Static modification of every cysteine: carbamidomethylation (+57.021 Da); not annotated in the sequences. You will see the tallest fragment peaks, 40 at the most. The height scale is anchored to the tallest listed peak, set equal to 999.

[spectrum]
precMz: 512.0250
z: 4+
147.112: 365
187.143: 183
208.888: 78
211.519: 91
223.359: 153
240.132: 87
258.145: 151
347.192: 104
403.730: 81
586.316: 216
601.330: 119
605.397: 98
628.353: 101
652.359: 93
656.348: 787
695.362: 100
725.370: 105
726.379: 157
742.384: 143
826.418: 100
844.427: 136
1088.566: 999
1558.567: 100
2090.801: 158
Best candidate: LREWASTLSGREQLAAEK - 90%
Modifications: none | Precursor error: +0.4 ppm | Intensity explained: 65% | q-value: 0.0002 | Taxon: Nitrososphaera viennensis | Neutral mass: 2044.071 Da
Fragment annotation: y10 1088.566 | b5 656.348 | y1 147.112 | y2-H2O 258.145 | b7 844.427 | y11 2+ 601.330 | b6-H2O 725.370 | y3 347.192 | a5 628.353 | y13 2+ 695.362 | b7-H2O 826.418

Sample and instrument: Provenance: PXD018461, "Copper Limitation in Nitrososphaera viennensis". This one is from Nitrososphaera viennensis EN76. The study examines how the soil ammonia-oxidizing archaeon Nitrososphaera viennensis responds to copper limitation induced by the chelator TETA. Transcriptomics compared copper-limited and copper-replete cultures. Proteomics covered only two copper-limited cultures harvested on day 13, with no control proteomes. Sample conditions: strain: EN76; material: cells; treatment: copper limitation (TETA chelator); time: 13 days; extract: TRIzol protein extract. Proteins were subjected to digestion with trypsin. Acquisition was done on Q Exactive Plus. Fragments with a clear isotope pattern were recalculated as singly charged ions.